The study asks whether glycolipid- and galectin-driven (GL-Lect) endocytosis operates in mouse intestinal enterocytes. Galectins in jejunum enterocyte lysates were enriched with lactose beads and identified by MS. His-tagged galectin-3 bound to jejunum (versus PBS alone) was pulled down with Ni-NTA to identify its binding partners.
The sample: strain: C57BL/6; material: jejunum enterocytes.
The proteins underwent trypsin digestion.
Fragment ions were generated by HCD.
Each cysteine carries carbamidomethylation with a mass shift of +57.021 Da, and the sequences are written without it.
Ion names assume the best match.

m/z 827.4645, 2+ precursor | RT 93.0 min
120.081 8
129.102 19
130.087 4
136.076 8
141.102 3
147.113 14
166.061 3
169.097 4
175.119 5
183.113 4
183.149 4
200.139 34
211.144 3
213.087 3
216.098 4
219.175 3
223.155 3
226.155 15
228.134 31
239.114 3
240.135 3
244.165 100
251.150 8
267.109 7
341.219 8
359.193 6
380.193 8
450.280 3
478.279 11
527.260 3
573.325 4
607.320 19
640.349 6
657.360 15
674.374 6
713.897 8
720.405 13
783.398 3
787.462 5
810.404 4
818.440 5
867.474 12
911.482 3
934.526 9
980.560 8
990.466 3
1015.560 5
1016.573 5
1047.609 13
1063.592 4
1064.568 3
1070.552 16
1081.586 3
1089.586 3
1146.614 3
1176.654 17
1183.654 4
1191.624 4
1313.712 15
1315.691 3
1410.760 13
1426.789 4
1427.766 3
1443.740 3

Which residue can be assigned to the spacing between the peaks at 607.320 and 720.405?
The distance between the peaks is 113.085, which fits the residue mass of leucine or isoleucine (L/I), 113.084.

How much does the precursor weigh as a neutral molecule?
Using (m/z − 1.00728) × 2, the mass is 1652.914 Da.

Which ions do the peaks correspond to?
y1 at 147.113 | y2 at 244.165 | y3 at 359.193 | y5 at 573.325 | y6 at 674.374 | y7 at 787.462 | y8 at 934.526 | y9 at 1047.609 | y10 at 1176.654 | y11 at 1313.712 | y11^2 at 657.360 | y12 at 1426.789 | y12^2 at 713.897 | b2 at 228.134 | b3 at 341.219 | b4 at 478.279 | b5 at 607.320 | b6 at 720.405 | b7 at 867.474 | b8 at 980.560 | b12 at 1410.760 | y1-18 at 129.102 | y1-17 at 130.087 | y2-18 at 226.155 | b9-18 at 1063.592 | a2 at 200.139 | a4 at 450.280 | int(DP) at 213.087 | int(IH-28) at 223.155 | int(HE-28) at 239.114 | int(IH) at 251.150 | int(HE) at 267.109 | int(IHE) at 380.193 | int(HELF) at 527.260 | imm(F) at 120.081

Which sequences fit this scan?
NIIHELFLTTLDPK 99%

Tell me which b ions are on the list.
b2, b3, b4, b5, b6, b7, b8 and b12.

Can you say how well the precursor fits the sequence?
Compared with the calculated m/z (827.4642), the error amounts to +0.4 ppm.

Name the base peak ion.
It is y2 at m/z 244.165: the last 2 residues (PK), charge 1+.

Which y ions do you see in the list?
y1, y2, y3, y5, y6, y7, y8, y9, y10, y11 and y12.